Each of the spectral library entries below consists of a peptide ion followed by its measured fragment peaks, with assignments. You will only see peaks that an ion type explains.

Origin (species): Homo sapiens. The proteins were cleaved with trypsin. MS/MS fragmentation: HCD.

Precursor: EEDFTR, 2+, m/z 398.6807
[120.082, 0.40] [imm(F)]
[158.094, 0.04] [y1-NH3]
[175.120, 0.33] [y1]
[231.099, 0.13] [a2]
[235.109, 0.13] [internal-DF-CO]
[241.084, 0.38] [b2-H2O]
[249.125, 0.01] [internal-FT]
[258.157, 0.04] [y2-H2O]
[259.096, 0.02] [b2]
[259.141, 0.09] [y2-NH3]
[260.631, 0.02] [y4-H2O²⁺]
[263.105, 0.03] [internal-DF]
[269.637, 0.02] [y4²⁺]
[276.169, 0.86] [y2]
[356.112, 0.13] [b3-H2O]
[364.154, 0.01] [internal-DFT]
[405.227, 0.05] [y3-H2O]
[406.214, 0.02] [y3-NH3]
[423.238, 0.58] [y3]
[520.255, 0.10] [y4-H2O]
[538.266, 1.00] [y4]
[649.300, 0.08] [y5-H2O]
[667.308, 0.07] [y5]
Reliability: firm, 99%